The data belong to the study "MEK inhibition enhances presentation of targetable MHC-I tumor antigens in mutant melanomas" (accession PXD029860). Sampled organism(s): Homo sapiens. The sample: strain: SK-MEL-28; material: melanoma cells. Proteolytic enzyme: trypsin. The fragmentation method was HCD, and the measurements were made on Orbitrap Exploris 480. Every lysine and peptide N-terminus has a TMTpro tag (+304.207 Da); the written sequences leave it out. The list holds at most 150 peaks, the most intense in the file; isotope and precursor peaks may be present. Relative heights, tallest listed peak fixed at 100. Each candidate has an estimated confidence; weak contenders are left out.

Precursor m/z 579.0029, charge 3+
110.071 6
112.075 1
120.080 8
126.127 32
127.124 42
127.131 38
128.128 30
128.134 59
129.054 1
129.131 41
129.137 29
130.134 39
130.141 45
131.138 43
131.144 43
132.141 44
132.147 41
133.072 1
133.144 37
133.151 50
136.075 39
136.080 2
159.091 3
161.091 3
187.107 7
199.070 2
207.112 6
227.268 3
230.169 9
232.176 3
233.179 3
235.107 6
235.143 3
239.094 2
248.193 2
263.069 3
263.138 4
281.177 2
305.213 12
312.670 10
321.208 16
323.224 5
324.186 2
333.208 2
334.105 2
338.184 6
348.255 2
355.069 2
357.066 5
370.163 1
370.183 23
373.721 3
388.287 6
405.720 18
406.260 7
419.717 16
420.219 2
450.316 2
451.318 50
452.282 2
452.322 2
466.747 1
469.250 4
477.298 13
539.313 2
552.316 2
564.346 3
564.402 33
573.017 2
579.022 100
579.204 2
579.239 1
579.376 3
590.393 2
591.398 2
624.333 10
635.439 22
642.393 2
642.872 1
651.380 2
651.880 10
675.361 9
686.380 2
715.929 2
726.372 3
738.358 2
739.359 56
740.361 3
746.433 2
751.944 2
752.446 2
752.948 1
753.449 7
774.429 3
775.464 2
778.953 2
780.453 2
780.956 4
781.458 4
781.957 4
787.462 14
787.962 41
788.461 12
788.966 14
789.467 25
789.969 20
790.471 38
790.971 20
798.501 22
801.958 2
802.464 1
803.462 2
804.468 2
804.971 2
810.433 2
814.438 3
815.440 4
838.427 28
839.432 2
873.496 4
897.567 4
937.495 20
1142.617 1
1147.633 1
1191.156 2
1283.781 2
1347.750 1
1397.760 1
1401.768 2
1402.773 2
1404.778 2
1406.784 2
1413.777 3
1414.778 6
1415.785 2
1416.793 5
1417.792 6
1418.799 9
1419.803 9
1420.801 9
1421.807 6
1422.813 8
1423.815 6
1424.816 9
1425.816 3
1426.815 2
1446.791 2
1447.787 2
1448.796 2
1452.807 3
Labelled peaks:
mz,ion
451.32,y1 +K
564.40,y2 +L
635.44,y3 +A
798.50,y4 +Y
897.57,y5 +V
406.26,b1 +T
477.30,b2 +A
624.33,b3 +M[+15.9949]
739.36,b4 +D
838.43,b5 +V
937.50,b6 +V
675.36,b4-CH4SO
774.43,b5-CH4SO
873.50,b6-CH4SO
810.43,a5
334.11,AM[+15.9949]D internal
136.08,imm Y
305.21,intact tag
126.13,reporter
127.12,reporter
127.13,reporter
128.13,reporter
128.13,reporter
129.13,reporter
129.14,reporter
130.13,reporter
130.14,reporter
131.14,reporter
131.14,reporter
132.14,reporter
132.15,reporter
133.14,reporter
133.15,reporter
452.32,y1 iso1
740.36,b4 iso1
839.43,b5 iso1
Shortlist:
  TAM[+15.9949]DVVYALK, probability 0.99
Mods: oxidation on M3; Elemental formula: C66[13C]14H133N13[15N]4O22S; Calculated mass: 1733.9883 Da; Matched intensity: 58%; Bond coverage: 9 of 9; Protein: Histone H4 (H4C1, P62805); Position in protein: 83-92; Termini: one end was not made by the enzyme; Order not fixed by the main ion series: none